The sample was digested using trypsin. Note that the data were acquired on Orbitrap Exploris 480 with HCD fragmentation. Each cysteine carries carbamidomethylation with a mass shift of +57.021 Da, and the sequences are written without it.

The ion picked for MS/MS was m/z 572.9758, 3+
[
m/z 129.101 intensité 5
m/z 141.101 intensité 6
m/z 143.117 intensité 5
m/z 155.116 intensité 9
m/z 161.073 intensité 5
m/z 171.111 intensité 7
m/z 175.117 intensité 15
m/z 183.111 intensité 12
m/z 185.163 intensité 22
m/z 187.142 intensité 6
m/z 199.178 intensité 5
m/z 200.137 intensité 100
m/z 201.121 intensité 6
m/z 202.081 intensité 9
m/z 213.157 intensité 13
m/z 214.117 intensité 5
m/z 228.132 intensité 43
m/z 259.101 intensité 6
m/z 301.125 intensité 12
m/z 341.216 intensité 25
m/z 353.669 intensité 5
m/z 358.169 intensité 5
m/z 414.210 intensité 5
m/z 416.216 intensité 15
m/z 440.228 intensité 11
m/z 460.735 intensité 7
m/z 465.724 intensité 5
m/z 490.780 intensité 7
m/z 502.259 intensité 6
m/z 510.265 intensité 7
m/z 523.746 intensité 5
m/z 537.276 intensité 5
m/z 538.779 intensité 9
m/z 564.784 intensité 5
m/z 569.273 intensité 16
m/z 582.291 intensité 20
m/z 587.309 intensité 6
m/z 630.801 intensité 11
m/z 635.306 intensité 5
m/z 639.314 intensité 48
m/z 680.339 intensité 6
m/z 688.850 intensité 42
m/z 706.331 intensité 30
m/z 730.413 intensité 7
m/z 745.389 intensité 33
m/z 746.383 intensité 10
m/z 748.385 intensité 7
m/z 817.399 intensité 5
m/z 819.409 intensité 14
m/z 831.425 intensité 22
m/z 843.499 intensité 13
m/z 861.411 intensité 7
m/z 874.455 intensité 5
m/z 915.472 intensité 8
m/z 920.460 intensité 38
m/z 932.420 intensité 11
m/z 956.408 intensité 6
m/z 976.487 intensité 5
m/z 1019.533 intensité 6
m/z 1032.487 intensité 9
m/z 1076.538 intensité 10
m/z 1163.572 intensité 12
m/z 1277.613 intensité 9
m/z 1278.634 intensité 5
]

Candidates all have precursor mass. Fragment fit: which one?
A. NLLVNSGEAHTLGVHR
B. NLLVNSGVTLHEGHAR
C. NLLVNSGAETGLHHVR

Which one? B, NLLVNSGVTLHEGHAR. The b and y ions that match come to 12 for A, 18 for B and 12 for C.

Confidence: confident
Fragment assignments: 175.117 -> y1 +R, 440.228 -> y4 +GHA, 569.273 -> y5 +E, 706.331 -> y6 +H, 353.669 -> y6^2+, 819.409 -> y7 +L, 920.460 -> y8 +T, 460.735 -> y8^2+, 1019.533 -> y9 +V, 510.265 -> y9^2+, 1076.538 -> y10 +G, 538.779 -> y10^2+, 1163.572 -> y11 +S, 582.291 -> y11^2+, 1277.613 -> y12 +N, 639.314 -> y12^2+, 688.850 -> y13^2+ +V, 745.389 -> y14^2+ +L, 228.132 -> b2 +NL, 341.216 -> b3 +L, 630.801 -> y12-NH3^2+, 680.339 -> y13-NH3^2+, 200.137 -> a2, 183.111 -> internal VT-H2O, 185.163 -> internal LV-CO, 201.121 -> internal VT, 202.081 -> internal NS, 213.157 -> internal LV, 214.117 -> internal VN, 259.101 -> internal NSG, 358.169 -> internal VNSG